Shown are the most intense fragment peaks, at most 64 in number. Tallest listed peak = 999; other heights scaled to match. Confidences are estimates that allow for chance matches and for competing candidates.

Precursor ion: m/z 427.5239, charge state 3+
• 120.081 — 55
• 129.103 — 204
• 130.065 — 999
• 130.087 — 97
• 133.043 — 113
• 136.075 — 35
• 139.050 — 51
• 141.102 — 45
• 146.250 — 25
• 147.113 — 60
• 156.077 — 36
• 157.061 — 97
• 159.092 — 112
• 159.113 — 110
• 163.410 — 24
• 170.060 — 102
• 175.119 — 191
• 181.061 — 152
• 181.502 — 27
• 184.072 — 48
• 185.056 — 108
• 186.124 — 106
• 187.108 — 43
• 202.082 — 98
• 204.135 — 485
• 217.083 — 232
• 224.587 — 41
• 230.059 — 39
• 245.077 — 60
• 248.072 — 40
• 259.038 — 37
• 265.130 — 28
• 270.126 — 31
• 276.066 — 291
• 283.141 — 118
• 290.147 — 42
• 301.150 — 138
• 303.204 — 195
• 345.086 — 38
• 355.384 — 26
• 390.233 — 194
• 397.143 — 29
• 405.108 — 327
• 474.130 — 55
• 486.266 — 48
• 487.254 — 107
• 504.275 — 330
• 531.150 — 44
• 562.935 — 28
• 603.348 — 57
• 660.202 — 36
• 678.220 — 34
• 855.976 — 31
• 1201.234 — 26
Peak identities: 204.135 -> y2 | 504.275 -> y5 | 405.108 -> b3 | 276.066 -> b2 | 217.083 -> int. DE-CO | 129.103 -> y1-H2O | 303.204 -> y3 | 390.233 -> y4 | 301.150 -> int. SVN | 283.141 -> int. SVN-H2O | 133.043 -> a1 | 159.092 -> W immonium | 487.254 -> y5-NH3 | 186.124 -> y2-H2O | 202.082 -> int. NS | 130.087 -> y1-NH3 | 245.077 -> int. DE | 147.113 -> y1 | 603.348 -> y6 | 184.072 -> int. NS-H2O | 486.266 -> y5-H2O | 187.108 -> y2-NH3 | 248.072 -> a2 | 678.220 -> b5
First choice: C(+57.02)DEWSVNSVGK
Estimated probability: 99%
Chemical formula: C53H81N15O20S
Calculated mass: 1279.5503 Da
Error: -0.3 ppm
Bonds covered: 8 of 10
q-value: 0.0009
Protein match: Serotransferrin (TF, P02787)
Residues: 374-384
Protein's organism: Homo sapiens
Observed mass: 1279.550 Da

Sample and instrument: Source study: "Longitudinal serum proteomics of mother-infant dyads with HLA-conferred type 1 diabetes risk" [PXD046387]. Organism: Homo sapiens. Sample details: material: serum; clinical group: HLA-conferred type 1 diabetes risk. The protein sample was treated with trypsin for digestion. Data were collected with HCD fragmentation on Q Exactive HF.